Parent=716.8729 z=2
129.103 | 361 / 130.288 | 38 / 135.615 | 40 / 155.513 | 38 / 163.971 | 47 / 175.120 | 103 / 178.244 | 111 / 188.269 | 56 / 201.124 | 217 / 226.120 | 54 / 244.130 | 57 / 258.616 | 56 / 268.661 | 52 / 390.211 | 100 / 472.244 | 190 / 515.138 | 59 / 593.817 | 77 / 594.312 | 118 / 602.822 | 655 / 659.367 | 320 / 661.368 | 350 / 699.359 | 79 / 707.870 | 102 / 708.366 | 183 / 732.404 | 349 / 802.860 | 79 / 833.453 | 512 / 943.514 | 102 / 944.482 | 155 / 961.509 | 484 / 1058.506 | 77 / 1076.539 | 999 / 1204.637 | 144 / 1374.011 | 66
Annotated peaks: y1 at 175.120, y3 at 390.211, y6 at 661.368, y7 at 732.404, y8 at 833.453, y9 at 961.509, y10 at 1076.539, y11 at 1204.637, y11++ at 602.822, y12++ at 659.367, b4 at 472.244, y9-NH3 at 944.482, y11-H2O++ at 593.817, y11-NH3++ at 594.312, a2 at 201.124, precursor-H2O++ at 707.870, precursor-NH3++ at 708.366, int. KD at 244.130
Putative peptide: DIKDQTAGTLSQR
Reliability: almost certain, 99%
Modifications: none | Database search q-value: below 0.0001 | Protein: 26S proteasome non-ATPase regulatory subunit 7 (rpn-8, O61792) | Measured neutral mass: 1431.731 Da

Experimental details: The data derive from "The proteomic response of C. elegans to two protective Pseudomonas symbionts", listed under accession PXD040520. Sample source (organism): Caenorhabditis elegans. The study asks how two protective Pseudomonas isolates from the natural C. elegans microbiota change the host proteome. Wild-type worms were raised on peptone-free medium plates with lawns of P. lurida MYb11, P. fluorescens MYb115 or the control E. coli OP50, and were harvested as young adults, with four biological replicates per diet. The protease here was trypsin. Tandem mass spectra were obtained on Orbitrap Fusion Lumos by means of HCD fragmentation.